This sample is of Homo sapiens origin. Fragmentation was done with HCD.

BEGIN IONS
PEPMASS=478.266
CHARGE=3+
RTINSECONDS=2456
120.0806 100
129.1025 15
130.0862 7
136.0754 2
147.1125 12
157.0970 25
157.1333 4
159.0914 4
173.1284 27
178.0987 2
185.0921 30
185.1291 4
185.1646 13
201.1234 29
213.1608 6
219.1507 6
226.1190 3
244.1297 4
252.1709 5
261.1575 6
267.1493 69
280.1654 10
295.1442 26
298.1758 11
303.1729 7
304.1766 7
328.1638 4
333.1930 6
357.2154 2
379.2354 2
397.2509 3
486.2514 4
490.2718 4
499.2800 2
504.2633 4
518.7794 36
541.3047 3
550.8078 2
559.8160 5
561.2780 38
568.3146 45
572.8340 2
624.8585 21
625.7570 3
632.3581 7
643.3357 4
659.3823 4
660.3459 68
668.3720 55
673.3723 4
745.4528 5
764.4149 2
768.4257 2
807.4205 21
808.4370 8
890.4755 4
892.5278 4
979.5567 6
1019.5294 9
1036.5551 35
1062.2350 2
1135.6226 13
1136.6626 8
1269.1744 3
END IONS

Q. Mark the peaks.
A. 120.0806 = imm(F), 129.1025 = y_1-18, 130.0862 = y_1-17, 147.1125 = y_1, 157.0970 = a_2, 173.1284 = SL-28 internal, 185.0921 = b_2, 185.1646 = LV-28 internal, 201.1234 = SL internal, 213.1608 = LV internal, 244.1297 = y_2-17, 261.1575 = y_2, 280.1654 = b_3-18, 298.1758 = b_3, 357.2154 = SLVG internal, 379.2354 = b_4-18, 397.2509 = b_4, 490.2718 = y_8^2, 518.7794 = y_9^2, 541.3047 = b_6, 568.3146 = y_10^2, 624.8585 = y_11^2, 632.3581 = y_5, 668.3720 = y_12^2, 1019.5294 = y_9-17, 1036.5551 = y_9, 1135.6226 = y_10

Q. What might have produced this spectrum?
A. PSLVGSFIRSQNK - confident

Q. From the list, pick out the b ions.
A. b2, b3, b4 and b6.